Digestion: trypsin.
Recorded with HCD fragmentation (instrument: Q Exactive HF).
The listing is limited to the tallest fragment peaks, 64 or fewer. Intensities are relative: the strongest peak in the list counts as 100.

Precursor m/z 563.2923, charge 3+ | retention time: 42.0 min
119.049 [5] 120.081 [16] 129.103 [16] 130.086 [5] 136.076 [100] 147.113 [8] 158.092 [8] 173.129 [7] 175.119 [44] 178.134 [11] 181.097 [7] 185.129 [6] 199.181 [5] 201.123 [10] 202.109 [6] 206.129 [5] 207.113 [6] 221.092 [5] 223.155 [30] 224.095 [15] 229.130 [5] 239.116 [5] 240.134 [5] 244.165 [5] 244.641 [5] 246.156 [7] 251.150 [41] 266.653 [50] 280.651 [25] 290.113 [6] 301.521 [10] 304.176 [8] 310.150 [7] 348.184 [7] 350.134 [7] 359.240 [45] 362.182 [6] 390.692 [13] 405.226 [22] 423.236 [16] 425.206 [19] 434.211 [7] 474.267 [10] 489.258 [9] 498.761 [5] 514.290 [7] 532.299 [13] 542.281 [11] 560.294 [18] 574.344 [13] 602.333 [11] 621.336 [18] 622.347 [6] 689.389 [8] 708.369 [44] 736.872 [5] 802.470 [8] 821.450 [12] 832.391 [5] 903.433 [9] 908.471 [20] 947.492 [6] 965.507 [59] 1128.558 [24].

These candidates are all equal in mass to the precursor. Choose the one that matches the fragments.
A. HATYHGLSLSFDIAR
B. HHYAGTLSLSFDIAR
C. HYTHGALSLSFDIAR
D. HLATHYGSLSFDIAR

Option D.

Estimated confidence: 99%
What each peak is: y1 = 175.119; y2 = 246.156; y3 = 359.240; y4 = 474.267; y5 = 621.336; y6 = 708.369; y7 = 821.450; y9 = 965.507; y10 = 1128.558; b2 = 251.150; b4 = 423.236; b5 = 560.294; b5++ = 280.651; b6++ = 362.182; b7++ = 390.692; b8++ = 434.211; y1-NH3 = 158.092; y2-NH3 = 229.130; y9-H2O = 947.492; b3-H2O = 304.176; b4-H2O = 405.226; b5-H2O = 542.281; b8-H2O++ = 425.206; a2 = 223.155; a5 = 532.299; SL-CO internal = 173.129; LA internal = 185.129; SL internal = 201.123; YG internal = 221.092; TH internal = 239.116; ATH internal = 310.150; SFD internal = 350.134; F immonium = 120.081; Y immonium = 136.076